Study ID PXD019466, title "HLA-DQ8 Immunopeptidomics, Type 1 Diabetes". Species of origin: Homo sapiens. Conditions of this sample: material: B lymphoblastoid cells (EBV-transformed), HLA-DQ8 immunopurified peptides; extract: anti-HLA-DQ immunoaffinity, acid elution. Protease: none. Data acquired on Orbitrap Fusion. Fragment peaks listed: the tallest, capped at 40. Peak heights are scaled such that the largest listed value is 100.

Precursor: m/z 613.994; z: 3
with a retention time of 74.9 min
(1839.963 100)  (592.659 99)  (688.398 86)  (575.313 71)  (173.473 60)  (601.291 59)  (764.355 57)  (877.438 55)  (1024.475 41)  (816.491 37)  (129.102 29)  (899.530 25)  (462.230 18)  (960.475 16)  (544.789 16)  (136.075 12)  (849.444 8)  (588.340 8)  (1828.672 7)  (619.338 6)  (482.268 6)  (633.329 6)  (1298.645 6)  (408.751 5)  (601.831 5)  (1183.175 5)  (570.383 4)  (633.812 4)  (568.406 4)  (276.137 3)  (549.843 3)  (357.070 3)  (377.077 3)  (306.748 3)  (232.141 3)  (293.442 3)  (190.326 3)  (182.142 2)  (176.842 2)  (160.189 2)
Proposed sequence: RDLTDYLM[+15.9949]KILTERG, very high, 99%
Modified residues: oxidation on M8; Matched intensity: 80%; Bond coverage: 8 of 14; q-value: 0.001; Order not fixed by the main ion series: R1-D5, T12-E13, R14-G15
Peaks accounted for:
m/z 232.141: y2
m/z 462.230: y4
m/z 575.313: y5
m/z 688.398: y6
m/z 816.491: y7
m/z 408.751: y7++
m/z 482.268: y8++
m/z 601.291: b5
m/z 764.355: b6
m/z 877.438: b7
m/z 1024.475: b8
m/z 633.329: b10++
m/z 899.530: y8-CH4SO
m/z 960.475: b8-CH4SO
m/z 849.444: a7
m/z 592.659: parent-CH4SO+++
m/z 1839.963: parent
m/z 276.137: int(M[+15.9949]K)
m/z 136.075: Imm-Y